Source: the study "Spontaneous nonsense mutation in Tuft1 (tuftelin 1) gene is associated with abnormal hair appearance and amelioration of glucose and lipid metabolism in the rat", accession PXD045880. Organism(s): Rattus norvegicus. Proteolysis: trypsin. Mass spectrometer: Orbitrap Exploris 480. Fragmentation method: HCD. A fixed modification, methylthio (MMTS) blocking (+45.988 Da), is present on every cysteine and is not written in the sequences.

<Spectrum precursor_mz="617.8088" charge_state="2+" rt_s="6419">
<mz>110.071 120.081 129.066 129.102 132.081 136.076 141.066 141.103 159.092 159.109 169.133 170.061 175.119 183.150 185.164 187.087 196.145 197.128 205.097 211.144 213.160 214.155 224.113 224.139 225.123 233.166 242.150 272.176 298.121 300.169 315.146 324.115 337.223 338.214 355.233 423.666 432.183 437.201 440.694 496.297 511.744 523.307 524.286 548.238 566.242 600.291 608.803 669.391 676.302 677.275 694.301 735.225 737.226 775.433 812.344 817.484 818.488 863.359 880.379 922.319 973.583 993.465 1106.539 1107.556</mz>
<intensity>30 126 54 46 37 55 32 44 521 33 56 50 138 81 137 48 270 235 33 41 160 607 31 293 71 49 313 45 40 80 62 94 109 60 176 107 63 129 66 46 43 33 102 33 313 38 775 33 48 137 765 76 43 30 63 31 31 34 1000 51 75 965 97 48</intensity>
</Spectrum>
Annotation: {"imm. W": 159.092, "y1": 175.119, "a2": 214.155, "b2-H2O": 224.139, "b2-NH3": 225.123, "b2": 242.150, "internal LW-CO": 272.176, "internal LW": 300.169, "internal WQ": 315.146, "y2": 324.115, "b3-H2O": 337.223, "b3": 355.233, "y6-NH3(2+)": 432.183, "y3": 437.201, "y6(2+)": 440.694, "b4-H2O": 523.307, "b4-NH3": 524.286, "y4": 566.242, "p-H2O(2+)": 608.803, "y5-NH3": 677.275, "y5": 694.301, "y6-NH3": 863.359, "y6": 880.379, "y7": 993.465, "y8": 1106.539}
Ranked matches:
1. QLLWQELCR | 99%
Modifications: only the fixed ones
Precursor mass error: +2.6 ppm
Bonds covered: 8 of 8
Precursor neutral mass: 1233.603 Da